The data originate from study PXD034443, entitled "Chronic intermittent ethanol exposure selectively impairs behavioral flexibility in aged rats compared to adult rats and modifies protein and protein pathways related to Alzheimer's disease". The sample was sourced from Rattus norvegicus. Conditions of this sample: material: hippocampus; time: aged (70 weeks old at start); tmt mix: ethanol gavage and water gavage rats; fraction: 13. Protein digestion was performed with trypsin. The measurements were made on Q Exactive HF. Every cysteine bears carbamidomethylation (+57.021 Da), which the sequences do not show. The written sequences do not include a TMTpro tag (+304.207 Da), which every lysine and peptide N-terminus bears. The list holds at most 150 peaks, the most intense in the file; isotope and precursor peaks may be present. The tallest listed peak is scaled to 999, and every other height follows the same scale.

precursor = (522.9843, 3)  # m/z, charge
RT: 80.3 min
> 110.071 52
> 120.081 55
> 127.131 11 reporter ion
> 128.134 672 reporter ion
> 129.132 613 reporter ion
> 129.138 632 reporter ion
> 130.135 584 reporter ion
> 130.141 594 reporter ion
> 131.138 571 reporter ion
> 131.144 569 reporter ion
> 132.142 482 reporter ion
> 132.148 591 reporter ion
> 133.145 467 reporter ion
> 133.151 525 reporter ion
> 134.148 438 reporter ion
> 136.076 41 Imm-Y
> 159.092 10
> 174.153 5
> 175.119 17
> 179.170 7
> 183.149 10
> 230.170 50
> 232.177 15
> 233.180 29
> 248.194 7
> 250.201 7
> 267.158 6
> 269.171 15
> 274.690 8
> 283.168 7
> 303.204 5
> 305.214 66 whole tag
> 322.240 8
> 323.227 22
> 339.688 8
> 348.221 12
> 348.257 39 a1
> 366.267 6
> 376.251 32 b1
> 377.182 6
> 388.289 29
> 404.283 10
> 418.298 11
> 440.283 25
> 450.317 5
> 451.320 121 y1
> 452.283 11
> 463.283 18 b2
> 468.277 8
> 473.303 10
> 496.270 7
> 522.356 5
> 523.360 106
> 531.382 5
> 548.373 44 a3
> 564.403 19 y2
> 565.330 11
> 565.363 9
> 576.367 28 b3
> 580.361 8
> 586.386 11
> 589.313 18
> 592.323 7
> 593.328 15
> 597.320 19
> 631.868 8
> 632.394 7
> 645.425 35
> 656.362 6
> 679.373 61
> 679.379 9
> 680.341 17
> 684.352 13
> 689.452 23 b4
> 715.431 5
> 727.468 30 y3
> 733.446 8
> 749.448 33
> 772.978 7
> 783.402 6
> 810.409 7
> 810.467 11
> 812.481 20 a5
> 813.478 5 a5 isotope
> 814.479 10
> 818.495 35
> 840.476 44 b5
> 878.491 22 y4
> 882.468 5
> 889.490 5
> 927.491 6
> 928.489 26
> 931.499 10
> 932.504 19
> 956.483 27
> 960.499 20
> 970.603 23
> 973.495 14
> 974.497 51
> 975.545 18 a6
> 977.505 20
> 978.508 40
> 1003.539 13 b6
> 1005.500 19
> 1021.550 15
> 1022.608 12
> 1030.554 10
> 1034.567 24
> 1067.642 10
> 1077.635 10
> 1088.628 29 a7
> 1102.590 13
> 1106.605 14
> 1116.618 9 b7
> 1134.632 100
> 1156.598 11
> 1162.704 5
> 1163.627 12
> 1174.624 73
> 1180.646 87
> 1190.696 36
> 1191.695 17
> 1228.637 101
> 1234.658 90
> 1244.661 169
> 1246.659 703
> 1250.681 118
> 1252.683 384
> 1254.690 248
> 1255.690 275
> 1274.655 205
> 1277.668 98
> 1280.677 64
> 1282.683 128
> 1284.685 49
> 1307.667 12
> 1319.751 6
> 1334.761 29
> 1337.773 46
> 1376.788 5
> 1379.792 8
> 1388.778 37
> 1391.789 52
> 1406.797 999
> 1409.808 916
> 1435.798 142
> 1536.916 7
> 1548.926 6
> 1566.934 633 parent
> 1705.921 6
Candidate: ASLIEYIK and a sodium ion in place of a proton (+21.982 Da), position not fixed by the fragments, probability 0.40